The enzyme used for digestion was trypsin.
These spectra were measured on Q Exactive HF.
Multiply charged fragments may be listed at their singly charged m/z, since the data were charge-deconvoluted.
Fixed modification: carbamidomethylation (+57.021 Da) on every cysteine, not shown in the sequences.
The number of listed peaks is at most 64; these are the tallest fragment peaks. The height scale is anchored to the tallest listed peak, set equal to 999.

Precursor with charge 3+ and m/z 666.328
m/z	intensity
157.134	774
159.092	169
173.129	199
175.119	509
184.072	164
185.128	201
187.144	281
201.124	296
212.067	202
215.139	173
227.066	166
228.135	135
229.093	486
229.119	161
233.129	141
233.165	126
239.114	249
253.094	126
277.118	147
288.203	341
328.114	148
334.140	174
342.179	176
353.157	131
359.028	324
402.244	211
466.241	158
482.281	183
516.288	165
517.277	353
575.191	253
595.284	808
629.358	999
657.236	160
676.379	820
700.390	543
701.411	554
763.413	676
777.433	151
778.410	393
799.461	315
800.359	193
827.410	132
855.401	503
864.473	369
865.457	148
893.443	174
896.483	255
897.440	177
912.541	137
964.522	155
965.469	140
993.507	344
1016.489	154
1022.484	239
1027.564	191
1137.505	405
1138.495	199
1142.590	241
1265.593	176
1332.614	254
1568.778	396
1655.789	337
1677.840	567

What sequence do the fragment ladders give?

For the precursor at m/z 666.328 in charge state 3+, the neutral mass is 1995.962 Da.

y series, C-terminal end first, starting from the mass of water plus a proton (19.018):
y1 175.119: +156.101 = R
y(n) 482.281: +307.162 = an unresolved gap
y(n) 629.358: +147.077 = F
y(n) 700.390: +71.032 = A
y(n) 799.461: +99.071 = V
y(n) 912.541: +113.080 = L/I
y(n) 1027.564: +115.023 = D
y(n) 1142.590: +115.026 = D
y(n) 1568.778: +426.188 = an unresolved gap
From the last y ion to the whole peptide (MH+): 428.19 = an unresolved gap

b series, read from the N-terminus, starting from a proton (1.007):
b2 229.093: +228.086 = possibly M + P, or N + N
b3 342.179: +113.086 = L/I
b(n) 855.401: +513.222 = an unresolved gap

b 342.179 plus y 1568.778 differs from the neutral mass plus two protons by 87.02 = S

The steps fix [228.086 Da]LS[426.188 Da]DDLVAF[307.162 Da]R, where a mass stands for residues that they leave open. L = Leu or Ile.

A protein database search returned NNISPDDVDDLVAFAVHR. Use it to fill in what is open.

228.086: NN, 228.086 by calculation
426.188: PDDV, 426.175 by calculation
307.162: AVH, 307.164 by calculation
Peptide mass: 1995.965 Da (calculated).

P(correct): 99%
Assigned peaks: {"y1": 175.119, "y4": 482.281, "y5": 629.358, "y6": 700.390, "y7": 799.461, "y8": 912.541, "y9": 1027.564, "y10": 1142.590, "y14": 1568.778, "y15": 1655.789, "b2": 229.093, "b3": 342.179, "b8": 855.401, "y4-NH3 2+": 233.129, "b2-NH3": 212.067, "int. PDD": 328.114, "int. PDDVDD": 657.236}